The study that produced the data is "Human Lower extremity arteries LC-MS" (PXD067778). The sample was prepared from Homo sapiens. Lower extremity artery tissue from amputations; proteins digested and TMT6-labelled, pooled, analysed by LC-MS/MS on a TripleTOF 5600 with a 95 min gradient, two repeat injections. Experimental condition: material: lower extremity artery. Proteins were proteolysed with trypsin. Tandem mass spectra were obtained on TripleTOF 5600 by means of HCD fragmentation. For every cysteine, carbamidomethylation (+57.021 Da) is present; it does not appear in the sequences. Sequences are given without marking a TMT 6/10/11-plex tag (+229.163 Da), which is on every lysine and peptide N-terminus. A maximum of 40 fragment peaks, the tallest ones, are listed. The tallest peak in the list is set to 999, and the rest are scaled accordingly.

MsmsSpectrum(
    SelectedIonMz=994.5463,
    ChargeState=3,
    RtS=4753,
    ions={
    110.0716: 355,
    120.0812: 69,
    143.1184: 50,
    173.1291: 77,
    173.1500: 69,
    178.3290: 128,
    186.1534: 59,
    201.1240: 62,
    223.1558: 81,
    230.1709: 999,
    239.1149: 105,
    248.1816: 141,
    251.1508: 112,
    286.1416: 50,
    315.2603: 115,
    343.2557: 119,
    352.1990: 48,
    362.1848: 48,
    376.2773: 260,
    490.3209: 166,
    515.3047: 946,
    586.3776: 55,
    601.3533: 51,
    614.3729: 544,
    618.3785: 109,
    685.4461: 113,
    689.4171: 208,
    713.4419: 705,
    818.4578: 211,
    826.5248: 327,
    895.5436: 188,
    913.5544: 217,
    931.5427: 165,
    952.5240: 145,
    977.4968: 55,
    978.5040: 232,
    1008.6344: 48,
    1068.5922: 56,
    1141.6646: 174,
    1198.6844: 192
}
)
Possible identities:
#1 IGDVVLSIDGINAQGMTHLEAQNK, probability 99%
Calculated monoisotopic mass: 2980.6058 Da
Precursor mass error: +3.8 ppm
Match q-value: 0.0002
Protein: PDZ and LIM domain protein 5 (PDLIM5, Q96HC4)
Protein positions: 46-69
Precursor neutral mass: 2980.617 Da
Fragment annotation: 110.0716: imm(H), 173.1291: int LS-28, 201.1240: int LS, 223.1558: int HL-28, 230.1709: whole tag, 239.1149: int TH, 251.1508: int HL, 286.1416: int IDG, 315.2603: a1, 343.2557: b1, 352.1990: int THL, 376.2773: y1, 490.3209: y2, 515.3047: b3, 586.3776: a4, 601.3533: y3-17, 614.3729: b4, 618.3785: y3, 685.4461: a5, 689.4171: y4, 713.4419: b5, 818.4578: y5, 826.5248: b6, 895.5436: b7-18, 913.5544: b7, 931.5427: y6, 978.5040: y16(2+), 1008.6344: b8-18, 1068.5922: y7, 1141.6646: b9, 1198.6844: b10